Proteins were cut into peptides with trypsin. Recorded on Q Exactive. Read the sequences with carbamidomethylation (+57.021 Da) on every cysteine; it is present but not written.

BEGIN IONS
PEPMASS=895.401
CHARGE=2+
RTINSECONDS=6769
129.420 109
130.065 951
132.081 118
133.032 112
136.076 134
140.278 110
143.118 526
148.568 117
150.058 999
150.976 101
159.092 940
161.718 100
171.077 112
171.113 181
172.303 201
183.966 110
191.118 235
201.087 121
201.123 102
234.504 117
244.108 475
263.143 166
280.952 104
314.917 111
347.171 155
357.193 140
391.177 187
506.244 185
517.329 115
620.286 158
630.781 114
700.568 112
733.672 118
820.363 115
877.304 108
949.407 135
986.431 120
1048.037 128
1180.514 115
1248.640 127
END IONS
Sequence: AFQCLAEESTFWGLM, 0.99
Elemental formula: C81H116N18O24S2; Calculated monoisotopic mass: 1788.7851 Da; Explained intensity: 40%; Cleavages seen: 7 of 14; Order taken from the database: A1-Q3, C4-L5, A6-E7, S9-F11, W12-G13
Peak identities: y1 +M 150.06 | y2 +L 263.14 | y4 +WG 506.24 | b3 +AFQ 347.17 | b5 +CL 620.29 | b7 +AE 820.36 | b8 +E 949.41 | a2 191.12 | int(WGL) 357.19 | int(FWG) 391.18 | Imm-W 159.09